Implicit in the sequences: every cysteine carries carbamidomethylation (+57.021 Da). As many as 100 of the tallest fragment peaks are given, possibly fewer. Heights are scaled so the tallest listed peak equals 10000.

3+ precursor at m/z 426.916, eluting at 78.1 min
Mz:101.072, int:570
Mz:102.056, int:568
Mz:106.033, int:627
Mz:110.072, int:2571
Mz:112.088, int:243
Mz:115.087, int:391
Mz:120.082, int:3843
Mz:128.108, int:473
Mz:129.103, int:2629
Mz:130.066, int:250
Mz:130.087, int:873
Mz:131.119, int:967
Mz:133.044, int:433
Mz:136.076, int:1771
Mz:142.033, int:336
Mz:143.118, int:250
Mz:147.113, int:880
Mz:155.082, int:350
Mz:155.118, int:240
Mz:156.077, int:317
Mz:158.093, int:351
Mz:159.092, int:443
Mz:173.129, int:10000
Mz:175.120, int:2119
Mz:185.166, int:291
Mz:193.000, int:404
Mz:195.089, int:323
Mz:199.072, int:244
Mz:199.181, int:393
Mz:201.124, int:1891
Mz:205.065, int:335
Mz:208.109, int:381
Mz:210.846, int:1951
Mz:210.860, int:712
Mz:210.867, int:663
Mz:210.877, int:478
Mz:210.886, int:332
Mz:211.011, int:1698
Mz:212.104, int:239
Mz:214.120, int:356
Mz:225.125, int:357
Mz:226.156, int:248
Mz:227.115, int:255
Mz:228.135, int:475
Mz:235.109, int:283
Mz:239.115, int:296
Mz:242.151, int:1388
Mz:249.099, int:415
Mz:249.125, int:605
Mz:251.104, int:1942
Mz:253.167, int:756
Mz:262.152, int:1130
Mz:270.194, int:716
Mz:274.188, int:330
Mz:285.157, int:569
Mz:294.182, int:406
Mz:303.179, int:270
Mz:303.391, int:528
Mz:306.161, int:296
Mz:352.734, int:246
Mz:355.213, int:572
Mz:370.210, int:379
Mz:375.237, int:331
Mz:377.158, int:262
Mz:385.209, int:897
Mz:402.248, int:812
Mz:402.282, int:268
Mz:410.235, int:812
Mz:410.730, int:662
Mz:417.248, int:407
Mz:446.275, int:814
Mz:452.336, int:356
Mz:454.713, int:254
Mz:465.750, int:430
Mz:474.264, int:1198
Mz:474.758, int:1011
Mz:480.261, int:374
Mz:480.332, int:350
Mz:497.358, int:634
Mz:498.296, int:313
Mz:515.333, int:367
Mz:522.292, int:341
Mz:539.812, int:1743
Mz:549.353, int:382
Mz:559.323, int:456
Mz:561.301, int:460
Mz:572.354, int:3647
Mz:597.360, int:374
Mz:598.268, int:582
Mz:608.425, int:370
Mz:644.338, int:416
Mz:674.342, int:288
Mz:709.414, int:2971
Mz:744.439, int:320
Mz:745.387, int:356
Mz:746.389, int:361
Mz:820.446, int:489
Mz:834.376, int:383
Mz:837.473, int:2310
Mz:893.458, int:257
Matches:
1. SLLQQHGIQVR 0.99
Modified residues: none
Calculated mass: 1277.7204 Da
Explained intensity: 40%
Bond coverage: 8 of 10
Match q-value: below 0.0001
From protein: Cysteine--tRNA ligase (CysRS-m, Q7K3P0)
Species: Drosophila melanogaster
Peak assignments: {"173.129": "a_2", "572.354": "y_5", "709.414": "y_6", "110.072": "H immonium", "837.473": "y_7", "175.120": "y_1", "201.124": "b_2", "539.812": "y_9^2+", "474.758": "y_8-17^2+", "402.248": "y_3", "410.730": "y_7-17^2+", "355.213": "y_6^2+", "101.072": "Q immonium", "820.446": "y_7-17", "370.210": "LQQ internal", "515.333": "y_4", "158.093": "y_1-17", "274.188": "y_2", "112.088": "R-17 immonium"}

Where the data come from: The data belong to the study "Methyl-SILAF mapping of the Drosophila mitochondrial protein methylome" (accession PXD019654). Species sampled: Drosophila melanogaster. Digestion: trypsin. MS2 fragmentation method: HCD.